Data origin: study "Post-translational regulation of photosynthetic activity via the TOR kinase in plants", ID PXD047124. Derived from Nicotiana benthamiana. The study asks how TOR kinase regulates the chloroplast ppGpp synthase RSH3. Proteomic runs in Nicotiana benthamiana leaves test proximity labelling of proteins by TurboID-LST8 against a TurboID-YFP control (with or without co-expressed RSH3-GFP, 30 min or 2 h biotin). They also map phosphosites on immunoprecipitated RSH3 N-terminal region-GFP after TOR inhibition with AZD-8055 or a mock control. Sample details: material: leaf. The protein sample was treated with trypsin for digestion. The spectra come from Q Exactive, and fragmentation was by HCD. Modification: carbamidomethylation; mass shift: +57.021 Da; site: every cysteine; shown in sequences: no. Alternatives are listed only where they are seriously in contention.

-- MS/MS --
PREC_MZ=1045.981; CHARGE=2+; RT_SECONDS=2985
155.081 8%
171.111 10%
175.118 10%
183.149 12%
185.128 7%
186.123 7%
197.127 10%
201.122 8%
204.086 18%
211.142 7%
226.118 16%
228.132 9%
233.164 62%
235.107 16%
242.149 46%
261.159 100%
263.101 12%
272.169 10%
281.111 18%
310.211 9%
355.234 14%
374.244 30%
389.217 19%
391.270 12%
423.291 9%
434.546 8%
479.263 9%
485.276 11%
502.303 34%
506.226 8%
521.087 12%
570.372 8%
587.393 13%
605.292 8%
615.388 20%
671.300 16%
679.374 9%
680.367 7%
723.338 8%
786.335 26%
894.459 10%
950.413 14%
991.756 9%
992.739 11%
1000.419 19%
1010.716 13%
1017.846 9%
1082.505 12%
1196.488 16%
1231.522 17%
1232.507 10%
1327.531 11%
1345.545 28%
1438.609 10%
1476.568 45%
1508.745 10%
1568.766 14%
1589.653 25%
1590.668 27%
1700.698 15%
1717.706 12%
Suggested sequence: LFIQIMDTEDVDKFDFD
P(correct): 99%
Modified residues: none
Molecular formula: C95H139N19O32S
Share of listed intensity explained: 59%
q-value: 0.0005
Observed mass: 2089.947 Da
Residues the ladder does not order: L1-F2, D7-E9, D10-V11, K13-D15, F16-D17
Ion assignments:
b2	261.16
a2	233.16
IQ internal	242.15
y12	1476.57
b4	502.30
b3	374.24
y11	1345.55
y13 isotope	1590.67
y6	786.34
y13	1589.65
b5	615.39
y8	1000.42
FIQ internal	389.22
y2	281.11
y5	671.30
y14-NH3	1700.70
IQI internal	355.23
a5	587.39
y2-H2O	263.10
y14	1717.71
y11-H2O	1327.53
b4-NH3	485.28